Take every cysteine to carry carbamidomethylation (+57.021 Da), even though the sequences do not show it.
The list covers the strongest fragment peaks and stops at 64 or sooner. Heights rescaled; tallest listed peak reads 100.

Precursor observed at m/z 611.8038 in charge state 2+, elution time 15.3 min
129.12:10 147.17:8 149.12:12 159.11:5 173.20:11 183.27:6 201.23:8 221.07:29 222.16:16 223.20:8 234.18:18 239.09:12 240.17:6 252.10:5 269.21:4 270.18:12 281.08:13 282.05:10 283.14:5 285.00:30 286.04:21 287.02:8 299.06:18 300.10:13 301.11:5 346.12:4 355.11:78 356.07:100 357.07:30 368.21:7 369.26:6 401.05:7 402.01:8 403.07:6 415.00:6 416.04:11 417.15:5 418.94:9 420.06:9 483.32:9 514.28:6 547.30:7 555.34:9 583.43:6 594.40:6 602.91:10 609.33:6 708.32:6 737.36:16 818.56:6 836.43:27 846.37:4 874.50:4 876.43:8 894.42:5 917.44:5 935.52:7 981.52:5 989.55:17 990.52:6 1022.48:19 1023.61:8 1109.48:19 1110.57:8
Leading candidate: not identified

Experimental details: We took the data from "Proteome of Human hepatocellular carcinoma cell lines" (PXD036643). Sample organism: Homo sapiens. Peptides were produced with trypsin as the protease. The mass spectrometer used was Q Exactive HF, with HCD as the fragmentation method. Fragment masses are of low resolution, good to about 0.5 m/z.